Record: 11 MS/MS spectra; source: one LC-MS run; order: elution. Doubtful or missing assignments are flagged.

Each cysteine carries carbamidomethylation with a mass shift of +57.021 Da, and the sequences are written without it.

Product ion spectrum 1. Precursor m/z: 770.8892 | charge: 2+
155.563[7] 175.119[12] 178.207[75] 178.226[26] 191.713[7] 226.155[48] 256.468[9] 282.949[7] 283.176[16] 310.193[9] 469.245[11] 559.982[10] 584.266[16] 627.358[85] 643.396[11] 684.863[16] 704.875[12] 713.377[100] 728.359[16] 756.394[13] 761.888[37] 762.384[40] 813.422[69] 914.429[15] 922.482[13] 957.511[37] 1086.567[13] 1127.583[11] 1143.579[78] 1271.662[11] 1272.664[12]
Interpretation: not identified
Neutral mass: 1539.764 Da

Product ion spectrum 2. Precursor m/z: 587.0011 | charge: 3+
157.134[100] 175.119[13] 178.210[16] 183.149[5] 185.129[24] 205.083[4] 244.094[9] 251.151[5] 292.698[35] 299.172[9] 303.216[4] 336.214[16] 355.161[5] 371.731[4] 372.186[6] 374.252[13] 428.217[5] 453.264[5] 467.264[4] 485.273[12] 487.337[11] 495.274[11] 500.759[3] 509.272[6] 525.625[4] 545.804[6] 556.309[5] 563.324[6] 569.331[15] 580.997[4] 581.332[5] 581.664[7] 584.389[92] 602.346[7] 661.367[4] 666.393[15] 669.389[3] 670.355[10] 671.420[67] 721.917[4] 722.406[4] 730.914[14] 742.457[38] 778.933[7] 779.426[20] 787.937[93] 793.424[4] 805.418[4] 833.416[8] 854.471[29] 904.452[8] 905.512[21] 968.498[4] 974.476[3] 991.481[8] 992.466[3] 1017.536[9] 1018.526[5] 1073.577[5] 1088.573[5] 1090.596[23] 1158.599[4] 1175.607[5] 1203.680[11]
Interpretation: AINEKLGQYASPLAKR (confidence 75%)
Neutral mass: 1757.981 Da
Ions assigned:
m/z 157.134: a2
m/z 175.119: y1
m/z 185.129: b2
m/z 244.094: int NE
m/z 292.698: y5^2+
m/z 299.172: b3
m/z 303.216: y2
m/z 336.214: y6^2+
m/z 371.731: y7^2+
m/z 372.186: int NEK
m/z 374.252: y3
m/z 428.217: b4
m/z 453.264: y8^2+
m/z 485.273: int INEK
m/z 487.337: y4
m/z 500.759: b9-17^2+
m/z 509.272: b9^2+
m/z 525.625: y14^3+
m/z 545.804: y10^2+
m/z 556.309: b5
m/z 563.324: y15^3+
m/z 580.997: precursor-18^3+
m/z 581.332: precursor-18^3+ 13C
m/z 581.664: precursor-18^3+ 13C2
m/z 584.389: y5
m/z 602.346: y11^2+
m/z 666.393: y12^2+
m/z 669.389: b6
m/z 671.420: y6
m/z 722.406: y13-17^2+
m/z 730.914: y13^2+
m/z 742.457: y7
m/z 778.933: y14-18^2+
m/z 779.426: y14-17^2+
m/z 787.937: y14^2+
m/z 854.471: b8
m/z 1017.536: b9
m/z 1073.577: y10-17
m/z 1088.573: b10
m/z 1090.596: y10
m/z 1175.607: b11
m/z 1203.680: y11

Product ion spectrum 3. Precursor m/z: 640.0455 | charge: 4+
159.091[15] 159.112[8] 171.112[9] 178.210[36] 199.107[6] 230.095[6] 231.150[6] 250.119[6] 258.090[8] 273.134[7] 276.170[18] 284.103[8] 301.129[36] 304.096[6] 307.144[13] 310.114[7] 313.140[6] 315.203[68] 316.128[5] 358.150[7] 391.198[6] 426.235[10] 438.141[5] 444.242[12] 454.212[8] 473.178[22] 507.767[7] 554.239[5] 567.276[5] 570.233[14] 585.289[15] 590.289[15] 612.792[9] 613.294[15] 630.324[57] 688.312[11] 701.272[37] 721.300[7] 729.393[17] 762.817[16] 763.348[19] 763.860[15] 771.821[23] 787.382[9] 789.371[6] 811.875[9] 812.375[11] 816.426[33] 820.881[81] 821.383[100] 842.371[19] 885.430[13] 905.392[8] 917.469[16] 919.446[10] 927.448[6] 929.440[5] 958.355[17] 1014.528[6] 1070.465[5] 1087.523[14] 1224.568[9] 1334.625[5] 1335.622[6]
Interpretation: YHGDPMPCPKEETPTSVWEPAK via the M+1 peak (confidence 99%)
Matched intensity: 50% | Neutral mass: 2556.153 Da (M+1 peak) | Stretches of unproven order: Y1-H2, P7-C8, P9-E12, P20-K22
Ions assigned:
m/z 159.091: imm. W
m/z 171.112: int TP-28
m/z 199.107: int TP
m/z 230.095: int PC-28
m/z 258.090: int PC
m/z 273.134: a2
m/z 301.129: b2
m/z 310.114: int HGD
m/z 315.203: y3
m/z 316.128: int WE
m/z 358.150: b3
m/z 426.235: y4-18
m/z 444.242: y4
m/z 473.178: b4
m/z 507.767: y9^2+
m/z 570.233: b5
m/z 585.289: int PKEET
m/z 613.294: y5-17
m/z 630.324: y5
m/z 701.272: b6
m/z 721.300: b12^2+
m/z 729.393: y6
m/z 762.817: b13-18^2+
m/z 771.821: b13^2+
m/z 816.426: y7
m/z 917.469: y8
m/z 919.446: y16-18^2+
m/z 958.355: b8
m/z 1014.528: y9

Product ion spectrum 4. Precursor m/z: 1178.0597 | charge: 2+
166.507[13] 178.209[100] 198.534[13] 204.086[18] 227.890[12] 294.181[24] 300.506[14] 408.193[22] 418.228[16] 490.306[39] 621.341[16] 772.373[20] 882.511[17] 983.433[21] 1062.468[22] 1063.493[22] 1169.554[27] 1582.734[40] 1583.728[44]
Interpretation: KNGWSAQPTCIKSCDMPVFK via the M+1 peak (confidence 90%)
Matched intensity: 41% | Neutral mass: 2354.105 Da (M+1 peak) | Stretches of unproven order: K1-Q7, P8-K12, S13-D15, P17-V18, F19-K20
Ions assigned:
m/z 294.181: y2
m/z 490.306: y4
m/z 621.341: y5
m/z 772.373: b7
m/z 983.433: y8
m/z 1582.734: y13
m/z 1583.728: y13 13C

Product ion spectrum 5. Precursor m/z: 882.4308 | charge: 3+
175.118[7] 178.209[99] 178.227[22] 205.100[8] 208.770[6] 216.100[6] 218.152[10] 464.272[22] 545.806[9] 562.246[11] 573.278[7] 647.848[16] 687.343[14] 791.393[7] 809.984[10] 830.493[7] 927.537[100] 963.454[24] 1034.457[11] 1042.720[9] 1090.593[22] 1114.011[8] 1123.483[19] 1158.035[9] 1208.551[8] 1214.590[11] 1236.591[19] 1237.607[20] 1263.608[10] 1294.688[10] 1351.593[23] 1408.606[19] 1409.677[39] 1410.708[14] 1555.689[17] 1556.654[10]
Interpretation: TGDEIRYQCIN(deam)GFYPATRGNIAK (confidence 90%)
Error: +0.1 ppm | Matched intensity: 51% | Neutral mass: 2644.271 Da | Stretches of unproven order: T1-Q8, I10-N11, A16-N20, A22-K23
Ions assigned:
m/z 218.152: y2
m/z 464.272: y9^2+
m/z 545.806: y10^2+
m/z 562.246: b9^2+
m/z 647.848: y12^2+
m/z 830.493: y8
m/z 927.537: y9
m/z 963.454: b8
m/z 1090.593: y10
m/z 1123.483: b9
m/z 1158.035: b20^2+
m/z 1214.590: b21^2+
m/z 1263.608: y22-18^2+
m/z 1294.688: y12
m/z 1351.593: b11
m/z 1408.606: b12
m/z 1555.689: b13

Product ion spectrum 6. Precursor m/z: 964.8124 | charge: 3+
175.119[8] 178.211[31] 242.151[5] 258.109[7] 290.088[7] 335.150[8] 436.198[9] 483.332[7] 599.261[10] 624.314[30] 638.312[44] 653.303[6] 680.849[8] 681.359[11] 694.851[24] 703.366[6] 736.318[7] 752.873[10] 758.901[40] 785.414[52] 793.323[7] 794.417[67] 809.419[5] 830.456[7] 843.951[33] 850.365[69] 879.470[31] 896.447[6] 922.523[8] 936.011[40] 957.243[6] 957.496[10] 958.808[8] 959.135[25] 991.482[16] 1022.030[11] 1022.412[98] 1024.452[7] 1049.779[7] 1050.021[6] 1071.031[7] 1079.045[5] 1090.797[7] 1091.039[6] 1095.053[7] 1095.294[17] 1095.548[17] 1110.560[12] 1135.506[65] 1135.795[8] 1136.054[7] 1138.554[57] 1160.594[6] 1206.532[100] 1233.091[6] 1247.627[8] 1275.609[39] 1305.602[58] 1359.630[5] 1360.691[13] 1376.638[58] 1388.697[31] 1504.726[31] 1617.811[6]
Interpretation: SSTSPDRIFFHLKAVALGDGGHYTCR (confidence 75%)
Neutral mass: 2891.415 Da
Ions assigned:
m/z 175.119: y1
m/z 242.151: int AVA
m/z 258.109: b3-18
m/z 335.150: y2
m/z 436.198: y3
m/z 599.261: y4
m/z 638.312: b11^2+
m/z 653.303: y12^2+
m/z 694.851: b12^2+
m/z 736.318: y5
m/z 752.873: y14^2+
m/z 758.901: b13^2+
m/z 785.414: b14-18^2+
m/z 794.417: b14^2+
m/z 809.419: y15^2+
m/z 843.951: b15^2+
m/z 850.365: y7
m/z 879.470: b16^2+
m/z 936.011: b17^2+
m/z 958.808: precursor-18^3+
m/z 959.135: precursor-17^3+
m/z 991.482: b9
m/z 1022.030: b19^2+
m/z 1022.412: y9
m/z 1110.560: a10
m/z 1135.506: y10
m/z 1138.554: b10
m/z 1206.532: y11
m/z 1275.609: b11
m/z 1305.602: y12
m/z 1376.638: y13
m/z 1388.697: b12
m/z 1504.726: y14
m/z 1617.811: y15

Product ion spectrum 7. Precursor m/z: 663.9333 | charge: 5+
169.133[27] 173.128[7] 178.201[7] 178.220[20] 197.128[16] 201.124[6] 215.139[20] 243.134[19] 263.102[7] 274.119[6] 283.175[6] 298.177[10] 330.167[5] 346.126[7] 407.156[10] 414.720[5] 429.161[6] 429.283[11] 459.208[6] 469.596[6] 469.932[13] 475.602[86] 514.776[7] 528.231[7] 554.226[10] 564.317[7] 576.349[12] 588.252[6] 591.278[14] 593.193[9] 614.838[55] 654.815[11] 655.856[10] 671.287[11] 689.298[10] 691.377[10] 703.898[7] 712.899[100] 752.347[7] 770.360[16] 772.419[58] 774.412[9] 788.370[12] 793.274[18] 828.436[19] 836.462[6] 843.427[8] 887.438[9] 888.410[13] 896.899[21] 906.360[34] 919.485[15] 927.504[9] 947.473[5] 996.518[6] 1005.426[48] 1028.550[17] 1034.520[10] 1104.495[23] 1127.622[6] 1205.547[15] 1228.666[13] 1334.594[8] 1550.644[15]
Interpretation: LESEETVVLEAHDAN(-nh3)GDVPVTVTVHDFPGKK (confidence 65%)
Neutral mass: 3314.630 Da
Ions assigned:
m/z 169.133: int VP-28
m/z 173.128: int TV-28
m/z 197.128: int VP
m/z 201.124: int TV
m/z 215.139: a2
m/z 243.134: b2
m/z 263.102: int DF
m/z 283.175: int PGK
m/z 298.177: int PVT
m/z 330.167: b3
m/z 346.126: int ESE
m/z 414.720: y7^2+
m/z 429.283: y4
m/z 459.208: b4
m/z 475.602: y13^3+
m/z 514.776: y9^2+
m/z 564.317: y10^2+
m/z 576.349: y5
m/z 588.252: b5
m/z 614.838: y11^2+
m/z 655.856: y12-17^2+
m/z 671.287: b6-18
m/z 689.298: b6
m/z 691.377: y6
m/z 703.898: y13-18^2+
m/z 712.899: y13^2+
m/z 770.360: b7-18
m/z 788.370: b7
m/z 828.436: y7
m/z 843.427: y24^3+
m/z 887.438: b8
m/z 896.899: b17^2+
m/z 927.504: y8
m/z 1028.550: y9
m/z 1127.622: y10
m/z 1228.666: y11

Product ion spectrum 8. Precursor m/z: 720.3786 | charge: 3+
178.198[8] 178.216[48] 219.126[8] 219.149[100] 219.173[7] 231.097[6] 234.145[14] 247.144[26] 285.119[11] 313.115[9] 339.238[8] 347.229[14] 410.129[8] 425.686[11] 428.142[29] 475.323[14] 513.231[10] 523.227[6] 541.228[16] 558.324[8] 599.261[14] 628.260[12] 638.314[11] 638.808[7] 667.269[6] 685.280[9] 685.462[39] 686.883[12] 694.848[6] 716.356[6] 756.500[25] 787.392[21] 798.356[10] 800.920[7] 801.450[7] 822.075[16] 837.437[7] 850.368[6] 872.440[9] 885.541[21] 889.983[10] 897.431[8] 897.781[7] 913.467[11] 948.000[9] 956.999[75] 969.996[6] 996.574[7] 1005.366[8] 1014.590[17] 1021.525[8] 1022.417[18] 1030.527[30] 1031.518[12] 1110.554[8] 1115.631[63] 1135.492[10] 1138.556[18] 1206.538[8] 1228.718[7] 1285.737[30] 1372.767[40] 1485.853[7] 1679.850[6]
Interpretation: VFSN(-nh3)GADLSGITEEAPLKLSK (confidence 70%)
Neutral mass: 2158.114 Da
Ions assigned:
m/z 219.149: a2
m/z 231.097: int TE
m/z 234.145: y2
m/z 247.144: b2
m/z 313.115: int SN(-nh3)GA
m/z 339.238: int PLK
m/z 347.229: y3
m/z 475.323: y4
m/z 558.324: y10^2+
m/z 685.462: y6
m/z 686.883: y13^2+
m/z 756.500: y7
m/z 885.541: y8
m/z 948.000: y19-18^2+
m/z 956.999: y19^2+
m/z 996.574: y9-18
m/z 1014.590: y9
m/z 1021.525: y20-18^2+
m/z 1030.527: y20^2+
m/z 1115.631: y10
m/z 1228.718: y11
m/z 1285.737: y12
m/z 1372.767: y13
m/z 1485.853: y14

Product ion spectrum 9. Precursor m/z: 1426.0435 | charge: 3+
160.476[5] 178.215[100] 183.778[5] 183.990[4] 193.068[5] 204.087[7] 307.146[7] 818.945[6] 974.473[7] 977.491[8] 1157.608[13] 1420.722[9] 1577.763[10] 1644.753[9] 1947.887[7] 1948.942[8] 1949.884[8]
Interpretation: SVLRPSQFGGQPCTEPLVVFQPCIPSKLCKIEEADCK via the M+1 peak (confidence 60%)
Neutral mass: 4275.109 Da (M+1 peak)
Ions assigned:
m/z 307.146: y2
m/z 974.473: y16^2+
m/z 977.491: b18^2+
m/z 1157.608: b11
m/z 1577.763: y13
m/z 1644.753: b15

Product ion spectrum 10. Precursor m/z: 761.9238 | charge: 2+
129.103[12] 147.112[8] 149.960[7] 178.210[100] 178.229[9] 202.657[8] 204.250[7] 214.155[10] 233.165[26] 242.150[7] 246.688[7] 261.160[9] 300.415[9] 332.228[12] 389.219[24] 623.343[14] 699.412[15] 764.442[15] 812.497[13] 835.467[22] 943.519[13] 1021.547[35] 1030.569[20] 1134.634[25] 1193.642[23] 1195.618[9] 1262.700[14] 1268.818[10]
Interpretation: FIQLWAFDAVKGK (confidence 99%)
Error: -0.9 ppm | Matched intensity: 48% | Neutral mass: 1521.833 Da | Peptide ends: one end was not made by the enzyme | Stretches of unproven order: F1-I2, F7-V10, K11-G12
Ions assigned:
m/z 129.103: y1-18
m/z 147.112: y1
m/z 214.155: int IQ-28
m/z 233.165: a2
m/z 242.150: int IQ
m/z 261.160: b2
m/z 332.228: y3
m/z 389.219: b3
m/z 623.343: y11-17^2+
m/z 764.442: y7
m/z 835.467: y8
m/z 1021.547: y9
m/z 1134.634: y10
m/z 1262.700: y11

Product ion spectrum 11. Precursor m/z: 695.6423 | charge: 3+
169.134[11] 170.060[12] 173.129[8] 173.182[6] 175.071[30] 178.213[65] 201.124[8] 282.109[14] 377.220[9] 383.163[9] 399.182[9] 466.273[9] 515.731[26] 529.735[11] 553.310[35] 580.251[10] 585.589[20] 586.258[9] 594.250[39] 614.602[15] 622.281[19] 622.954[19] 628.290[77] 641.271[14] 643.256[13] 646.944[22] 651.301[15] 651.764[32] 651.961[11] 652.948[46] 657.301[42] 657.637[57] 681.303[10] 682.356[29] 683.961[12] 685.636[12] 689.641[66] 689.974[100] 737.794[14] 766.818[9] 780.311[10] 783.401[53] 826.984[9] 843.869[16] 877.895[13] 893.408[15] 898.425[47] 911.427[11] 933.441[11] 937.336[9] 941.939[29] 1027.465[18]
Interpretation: DSPVLVDFFEDTESYRK plus a calcium ion in place of two protons (+37.947 Da), site not determined (confidence 90%)
Neutral mass: 2083.905 Da
Ions assigned:
m/z 175.071: a2
m/z 282.109: b3-18
m/z 399.182: b4
m/z 466.273: y3
m/z 553.310: y4
m/z 628.290: y15^3+
m/z 657.301: y16^3+
m/z 657.637: y16^3+ 13C
m/z 682.356: y5
m/z 689.641: precursor-18^3+
m/z 689.974: precursor-17^3+
m/z 737.794: y11^2+
m/z 783.401: y6
m/z 843.869: y13^2+
m/z 893.408: y14^2+
m/z 898.425: y7
m/z 941.939: y15^2+
m/z 1027.465: y8

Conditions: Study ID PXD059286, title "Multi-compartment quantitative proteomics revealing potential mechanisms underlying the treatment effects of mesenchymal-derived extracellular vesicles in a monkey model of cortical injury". The biological material was derived from Macaca mulatta. Sample conditions: material: depleted plasma; health: cortical injury of primary motor cortex; time: 14 days after injury (before second infusion). Cleavage enzyme: trypsin. The instrument in this experiment was Orbitrap Fusion Lumos; ions were fragmented by HCD.